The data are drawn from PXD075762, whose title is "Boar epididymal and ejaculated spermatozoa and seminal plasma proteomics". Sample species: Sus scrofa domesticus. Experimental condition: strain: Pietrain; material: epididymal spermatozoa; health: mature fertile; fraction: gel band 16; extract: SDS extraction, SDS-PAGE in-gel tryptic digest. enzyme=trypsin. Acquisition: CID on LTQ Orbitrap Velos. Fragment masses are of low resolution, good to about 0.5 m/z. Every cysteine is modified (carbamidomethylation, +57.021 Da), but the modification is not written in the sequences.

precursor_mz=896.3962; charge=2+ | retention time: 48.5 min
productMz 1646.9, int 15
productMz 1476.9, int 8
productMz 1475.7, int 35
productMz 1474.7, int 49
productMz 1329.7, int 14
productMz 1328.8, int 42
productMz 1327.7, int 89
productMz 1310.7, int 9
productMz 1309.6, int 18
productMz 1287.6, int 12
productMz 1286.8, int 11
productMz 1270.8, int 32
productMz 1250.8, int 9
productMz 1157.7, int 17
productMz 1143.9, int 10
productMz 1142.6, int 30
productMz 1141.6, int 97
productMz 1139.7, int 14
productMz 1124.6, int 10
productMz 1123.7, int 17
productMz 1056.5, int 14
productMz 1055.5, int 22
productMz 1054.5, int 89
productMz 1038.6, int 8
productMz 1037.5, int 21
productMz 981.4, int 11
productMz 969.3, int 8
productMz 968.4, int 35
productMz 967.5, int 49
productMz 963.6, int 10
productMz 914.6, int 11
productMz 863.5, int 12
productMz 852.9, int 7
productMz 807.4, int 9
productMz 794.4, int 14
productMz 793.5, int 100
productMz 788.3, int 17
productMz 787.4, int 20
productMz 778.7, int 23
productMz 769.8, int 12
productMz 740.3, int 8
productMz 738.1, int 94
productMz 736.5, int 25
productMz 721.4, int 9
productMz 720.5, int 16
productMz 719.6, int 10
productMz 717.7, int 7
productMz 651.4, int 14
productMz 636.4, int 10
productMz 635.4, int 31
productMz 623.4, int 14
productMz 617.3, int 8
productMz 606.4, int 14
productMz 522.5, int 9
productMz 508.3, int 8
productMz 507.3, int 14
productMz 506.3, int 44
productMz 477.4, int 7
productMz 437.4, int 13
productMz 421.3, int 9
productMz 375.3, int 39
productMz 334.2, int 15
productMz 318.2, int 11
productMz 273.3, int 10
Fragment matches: {"375.3": "y3", "506.3": "y4", "635.4": "y5", "736.5": "y6", "793.5": "y7", "967.5": "y9", "1054.5": "y10", "1141.6": "y11", "1270.8": "y12", "1327.7": "y13", "1474.7": "y14", "738.1": "y14++", "787.4": "y15++", "318.2": "b3", "522.5": "b5", "651.4": "b6", "1157.7": "b12", "1286.8": "b13", "617.3": "y5-H2O", "863.5": "y8-NH3", "1037.5": "y10-NH3", "1309.6": "y13-H2O", "720.5": "b7-H2O", "981.4": "b10-H2O", "1139.7": "b12-H2O", "437.4": "a4", "623.4": "a6", "507.3": "y4 iso1", "636.4": "y5 iso1", "721.4": "b7-H2O iso1", "794.4": "y7 iso1", "968.4": "y9 iso1", "1038.6": "y10-NH3 iso1", "1055.5": "y10 iso1", "1142.6": "y11 iso1", "1328.8": "y13 iso1", "1475.7": "y14 iso1"}
Peptide candidates: {"FAVFGESSSSGTEMNNK": "high, 99%"}
Modifications: none
Error: -0.2 ppm
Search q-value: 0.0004
Protein match: Tubulin polymerization promoting protein family member 2 (TPPP2, A0A8D0QLY7)
Species: Sus scrofa
Observed mass: 1790.778 Da